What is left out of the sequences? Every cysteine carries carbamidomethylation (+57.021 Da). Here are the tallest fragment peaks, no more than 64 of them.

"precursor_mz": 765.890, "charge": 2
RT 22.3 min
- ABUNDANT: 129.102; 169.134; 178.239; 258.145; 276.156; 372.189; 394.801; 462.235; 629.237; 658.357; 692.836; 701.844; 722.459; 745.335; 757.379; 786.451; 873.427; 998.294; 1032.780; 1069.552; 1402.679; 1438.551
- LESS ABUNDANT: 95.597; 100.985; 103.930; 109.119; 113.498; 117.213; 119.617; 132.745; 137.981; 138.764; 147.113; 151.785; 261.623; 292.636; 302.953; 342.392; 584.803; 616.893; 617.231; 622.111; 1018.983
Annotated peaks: 147.113 y_1 | 276.156 y_2 | 462.235 y_3 | 658.357 y_5 | 786.451 y_6 | 1402.679 y_12 | 701.844 y_12 2+ | 372.189 b_4 | 745.335 b_7 | 873.427 b_8 | 1069.552 b_10 | 692.836 b_12 2+ | 129.102 y_1-H2O | 258.145 y_2-H2O | 629.237 b_6-NH3 | 757.379 precursor-NH3 2+
First choice: KGADCNVKPVWEK
Certainty: 99%
Other contenders: nothing close
Formula: C67H107N19O20S
Monoisotopic mass: 1529.7660 Da
Bonds covered: 7 of 12
Order not fixed by the main ion series: G2-D4, C5-V7, P9-V10

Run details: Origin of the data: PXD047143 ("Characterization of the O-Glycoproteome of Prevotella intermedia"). Species: Prevotella intermedia ATCC 25611 = DSM 20706. Sample conditions: strain: ATCC 25611. The peptides come from proteins digested with trypsin. What were the spectra measured on? Orbitrap Fusion Lumos.